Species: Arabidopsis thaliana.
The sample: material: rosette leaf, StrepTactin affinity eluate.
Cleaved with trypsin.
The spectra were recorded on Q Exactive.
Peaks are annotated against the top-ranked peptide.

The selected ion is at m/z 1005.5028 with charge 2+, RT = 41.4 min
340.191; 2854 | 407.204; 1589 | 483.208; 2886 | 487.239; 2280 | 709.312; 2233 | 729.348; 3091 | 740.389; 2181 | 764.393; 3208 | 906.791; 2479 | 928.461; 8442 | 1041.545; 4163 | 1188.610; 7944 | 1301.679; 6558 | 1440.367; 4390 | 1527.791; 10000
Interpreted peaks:
  928.461 y9
  1041.545 y10
  1188.610 y11
  1301.679 y12
  1527.791 y14
  764.393 y14²⁺
  483.208 b4
  709.312 b6
Sequence: [Gln->pyro-Glu]-QEELPELFLAQTGTGTHR [very likely]
Share of listed intensity explained: 71%; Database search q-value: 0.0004; Source protein: Pentatricopeptide repeat-containing protein At5g46580, chloroplastic (At5g46580, Q9LS25); Position in protein: 642-659; Taxon: Arabidopsis thaliana; Precursor neutral mass: 2008.991 Da